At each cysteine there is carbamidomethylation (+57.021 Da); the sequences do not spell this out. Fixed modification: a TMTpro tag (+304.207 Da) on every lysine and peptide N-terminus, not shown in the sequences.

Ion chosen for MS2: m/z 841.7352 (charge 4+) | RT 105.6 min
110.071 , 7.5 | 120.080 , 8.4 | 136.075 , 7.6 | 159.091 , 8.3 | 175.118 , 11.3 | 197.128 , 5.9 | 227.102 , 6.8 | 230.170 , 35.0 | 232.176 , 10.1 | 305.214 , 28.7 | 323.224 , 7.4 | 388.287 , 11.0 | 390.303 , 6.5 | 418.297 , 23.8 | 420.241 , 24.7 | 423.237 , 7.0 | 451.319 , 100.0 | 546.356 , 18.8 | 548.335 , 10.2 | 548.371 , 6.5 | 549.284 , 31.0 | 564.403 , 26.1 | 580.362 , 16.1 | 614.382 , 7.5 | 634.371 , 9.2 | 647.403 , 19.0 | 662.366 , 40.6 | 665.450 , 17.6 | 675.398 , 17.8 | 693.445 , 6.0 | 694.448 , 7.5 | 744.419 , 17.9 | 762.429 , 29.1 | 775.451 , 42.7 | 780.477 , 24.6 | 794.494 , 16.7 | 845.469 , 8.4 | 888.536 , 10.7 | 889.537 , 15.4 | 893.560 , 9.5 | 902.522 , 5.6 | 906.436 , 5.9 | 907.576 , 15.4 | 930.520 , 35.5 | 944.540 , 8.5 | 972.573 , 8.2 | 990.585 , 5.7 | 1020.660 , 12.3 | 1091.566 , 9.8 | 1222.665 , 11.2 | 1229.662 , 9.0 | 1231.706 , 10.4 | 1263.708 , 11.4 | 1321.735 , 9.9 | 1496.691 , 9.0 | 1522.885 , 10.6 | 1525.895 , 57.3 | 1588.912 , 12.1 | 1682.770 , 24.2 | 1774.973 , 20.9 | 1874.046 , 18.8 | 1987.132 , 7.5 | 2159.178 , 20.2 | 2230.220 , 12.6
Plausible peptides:
* LQESPAPEKGEVLGDALQLDTLK - 99%
Modified residues: only the fixed ones
Theoretical neutral mass: 3362.9119 Da
Explained intensity: 46%
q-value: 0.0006
Protein: Nuclear mitotic apparatus protein 1 (Numa1, E9Q7G0)
Protein's organism: Mus musculus
Observed mass: 3362.912 Da
Stretches of unproven order: P5-A6, P7-K9, G10-E11, G14-D15, L17-Q18
Peak labels:
internal PE: 227.102
tag ion: 305.214
a1: 390.303
b1: 418.297
y1: 451.319
b2: 546.356
y2: 564.403
a3: 647.403
y3: 665.450
b3: 675.398
b4-H2O: 744.419
b4: 762.429
y4: 780.477
internal PEKGE: 845.469
y5: 893.560
a6: 902.522
b6: 930.520
internal PEKGEV: 944.540
b9: 1588.912
b11: 1774.973
b12: 1874.046
b13: 1987.132
b15: 2159.178
b16: 2230.220
Probably co-isolated: TAAVWEEIVGESNDKLR, 3+, precursor 842.47. Ions: y1 175.118, b3 548.335, b7 1091.566, y8 1222.665, y9 1321.735

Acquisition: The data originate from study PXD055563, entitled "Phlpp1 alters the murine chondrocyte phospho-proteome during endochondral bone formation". The analysed material came from Mus musculus. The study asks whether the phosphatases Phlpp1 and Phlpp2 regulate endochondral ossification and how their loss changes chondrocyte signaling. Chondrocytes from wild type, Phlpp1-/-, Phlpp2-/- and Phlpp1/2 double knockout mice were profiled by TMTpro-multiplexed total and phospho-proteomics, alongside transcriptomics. Recorded for this sample: material: chondrocytes; extract: total protein (unenriched); fraction: 03. The digesting enzyme was trypsin. MS used: Orbitrap Fusion Lumos.